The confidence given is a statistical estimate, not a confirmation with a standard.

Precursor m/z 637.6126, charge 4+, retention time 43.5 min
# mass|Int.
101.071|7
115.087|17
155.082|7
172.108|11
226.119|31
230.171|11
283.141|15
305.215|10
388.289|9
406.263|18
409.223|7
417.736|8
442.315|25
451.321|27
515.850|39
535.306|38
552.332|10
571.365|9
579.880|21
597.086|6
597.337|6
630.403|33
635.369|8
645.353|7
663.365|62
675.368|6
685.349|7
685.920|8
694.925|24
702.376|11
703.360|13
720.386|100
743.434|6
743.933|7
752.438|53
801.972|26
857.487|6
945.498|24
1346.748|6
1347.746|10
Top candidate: [+304.2071]-TEQGPQVDETQFK[+304.2071]K[+304.2071], 0.99
Modifications: a TMTpro tag on the N-terminus, a TMTpro tag on K13 and a TMTpro tag on K14; Backbone bonds with an ion: 12 of 13; Protein match: Aldehyde dehydrogenase, mitochondrial (Aldh2, P47738); Taxon: Mus musculus; Observed mass: 2546.421 Da
Assigned peaks: 451.32 is y1+, 442.32 is y2++, 515.85 is y3++, 579.88 is y4++, 630.40 is y5++, 694.93 is y6++, 752.44 is y7++, 801.97 is y8++, 406.26 is b1+, 535.31 is b2+, 663.37 is b3+, 720.39 is b4+, 945.50 is b6+, 571.37 is y4-NH3++, 685.92 is y6-H2O++, 743.43 is y7-H2O++, 857.49 is y9-NH3++, 645.35 is b3-H2O+, 702.38 is b4-H2O+, 703.36 is b4-NH3+, 635.37 is a3+, 155.08 is internal-GP, 226.12 is internal-PQ, 283.14 is internal-QGP, 101.07 is immonium Q, 305.22 is tag ion, 743.93 is y7-H2O++ M+1

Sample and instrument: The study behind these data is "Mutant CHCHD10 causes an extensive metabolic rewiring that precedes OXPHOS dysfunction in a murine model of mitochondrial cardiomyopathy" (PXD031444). The sample analysed here came from Mus musculus. Proteolytic enzyme: trypsin. Instrument: Orbitrap Fusion Lumos; fragmentation: HCD.